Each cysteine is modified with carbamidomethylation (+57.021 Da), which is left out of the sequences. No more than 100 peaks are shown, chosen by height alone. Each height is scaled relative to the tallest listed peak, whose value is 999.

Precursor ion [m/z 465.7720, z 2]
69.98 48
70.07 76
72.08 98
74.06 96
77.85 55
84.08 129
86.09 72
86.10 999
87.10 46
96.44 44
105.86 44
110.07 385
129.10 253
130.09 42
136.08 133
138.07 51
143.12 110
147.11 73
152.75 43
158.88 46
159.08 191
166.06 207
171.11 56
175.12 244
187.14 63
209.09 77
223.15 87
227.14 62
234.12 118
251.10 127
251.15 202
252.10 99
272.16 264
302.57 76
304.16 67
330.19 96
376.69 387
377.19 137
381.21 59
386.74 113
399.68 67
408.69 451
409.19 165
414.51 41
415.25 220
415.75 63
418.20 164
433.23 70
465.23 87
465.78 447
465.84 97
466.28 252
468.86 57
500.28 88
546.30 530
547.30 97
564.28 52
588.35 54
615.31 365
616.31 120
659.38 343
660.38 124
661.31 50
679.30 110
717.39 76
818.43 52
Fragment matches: 175.12 y1 +R | 304.16 y2 +E | 418.20 y3 +N | 546.30 y4 +K | 659.38 y5 +I | 330.19 y5²⁺ | 386.74 y6²⁺ +L | 415.25 y7²⁺ +G | 159.08 b2 +TG | 272.16 b3 +L | 74.06 a1 | 143.12 GL-CO internal | 171.11 GL internal | 84.08 K-NH3 immonium | 86.10 L/I immonium | 87.10 L/I immonium+i | 415.75 y7²⁺+i | 547.30 y4+i
Putative peptide: TGLIKNER [confident]
Modifications: none; Formula: C39H71N13O13; Precursor mass error: +0.0 ppm; Explained intensity: 39%; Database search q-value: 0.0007; From protein: Protein-L-isoaspartate O-methyltransferase (ASPBRDRAFT_51146, A0A1L9V372); Precursor neutral mass: 929.529 Da

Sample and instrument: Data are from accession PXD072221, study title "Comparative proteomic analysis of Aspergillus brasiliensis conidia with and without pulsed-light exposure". The material is from Aspergillus brasiliensis CBS 101740. The sample: strain: CBS 101740; material: conidia; treatment: pulsed light; dose: 1.24 J/cm2. enzyme=trypsin. MS used: Q Exactive HF.